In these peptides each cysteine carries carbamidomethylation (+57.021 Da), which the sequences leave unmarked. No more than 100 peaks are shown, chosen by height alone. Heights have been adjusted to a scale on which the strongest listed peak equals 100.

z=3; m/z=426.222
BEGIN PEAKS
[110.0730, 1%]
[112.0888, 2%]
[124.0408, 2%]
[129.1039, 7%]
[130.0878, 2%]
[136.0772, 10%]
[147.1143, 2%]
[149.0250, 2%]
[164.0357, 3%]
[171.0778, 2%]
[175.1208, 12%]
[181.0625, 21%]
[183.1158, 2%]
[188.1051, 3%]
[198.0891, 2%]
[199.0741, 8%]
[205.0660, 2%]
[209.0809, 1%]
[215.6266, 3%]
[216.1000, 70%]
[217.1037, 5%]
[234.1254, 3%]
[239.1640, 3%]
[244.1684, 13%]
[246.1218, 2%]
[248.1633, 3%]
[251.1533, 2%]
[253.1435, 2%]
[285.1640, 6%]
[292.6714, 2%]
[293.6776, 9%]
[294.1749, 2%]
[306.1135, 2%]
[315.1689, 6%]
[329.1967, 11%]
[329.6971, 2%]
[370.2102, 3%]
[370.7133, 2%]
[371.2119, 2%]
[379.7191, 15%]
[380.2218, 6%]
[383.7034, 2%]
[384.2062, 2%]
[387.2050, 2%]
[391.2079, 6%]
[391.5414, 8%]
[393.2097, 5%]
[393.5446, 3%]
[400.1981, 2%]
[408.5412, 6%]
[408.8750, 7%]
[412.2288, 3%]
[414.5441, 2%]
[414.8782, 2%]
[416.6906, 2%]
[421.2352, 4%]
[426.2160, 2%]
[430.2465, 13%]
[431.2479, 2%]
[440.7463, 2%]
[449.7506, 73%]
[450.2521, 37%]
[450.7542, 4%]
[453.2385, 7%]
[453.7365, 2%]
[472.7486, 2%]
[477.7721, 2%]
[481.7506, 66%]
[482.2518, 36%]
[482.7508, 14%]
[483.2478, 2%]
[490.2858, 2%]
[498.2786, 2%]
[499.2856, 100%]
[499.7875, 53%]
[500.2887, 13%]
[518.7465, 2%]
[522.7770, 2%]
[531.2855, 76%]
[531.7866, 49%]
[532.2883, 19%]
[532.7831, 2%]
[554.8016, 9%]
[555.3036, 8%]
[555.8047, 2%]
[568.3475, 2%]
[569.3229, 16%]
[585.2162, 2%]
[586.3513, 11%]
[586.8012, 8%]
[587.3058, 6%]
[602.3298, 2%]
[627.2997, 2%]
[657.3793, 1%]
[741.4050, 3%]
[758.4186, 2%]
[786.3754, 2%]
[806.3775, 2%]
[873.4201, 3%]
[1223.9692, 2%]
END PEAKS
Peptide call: SQVGM[Oxidation]TAPGTRR [secure]
PTMs: oxidation on M5; Theoretical neutral mass: 1275.6354 Da; Cleavages seen: 7 of 11; Protein: Calponin-2 (CNN2, Q99439); Location: 217-228; Precursor neutral mass: 1275.644 Da; Order taken from the database: S1-Q2, P8-R11
Matched peaks: Imm-R-17 = 112.0888, y1 = 175.1208, a2 = 188.1051, b2-18 = 198.0891, b2-17 = 199.0741, int GM[Oxidation] = 205.0660, b2 = 216.1000, b2 13C = 217.1037, y5-17^2 = 285.1640, y5^2 = 293.6776, int GM[Oxidation]T = 306.1135, b3 = 315.1689, y6^2 = 329.1967, y6^2 13C = 329.6971, y7^2 = 379.7191, y7^2 13C = 380.2218, y9-64^2 = 449.7506, y9-64^2 13C = 450.2521, y9-64^2 13C2 = 450.7542, y8^2 = 453.2385, y8^2 13C = 453.7365, y9-18^2 = 472.7486, y9^2 = 481.7506, y9^2 13C = 482.2518, y9^2 13C2 = 482.7508, y9^2 13C3 = 483.2478, y10-64^2 = 499.2856, y10-64^2 13C = 499.7875, y10-64^2 13C2 = 500.2887, y10-17^2 = 522.7770, y10^2 = 531.2855, y10^2 13C = 531.7866, y10^2 13C2 = 532.2883, y5-17 = 569.3229, y5 = 586.3513, y11-17^2 = 586.8012, y11-17^2 13C = 587.3058, y6 = 657.3793, y7-17 = 741.4050

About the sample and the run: The sample was taken from Homo sapiens. How were the ions fragmented? By HCD.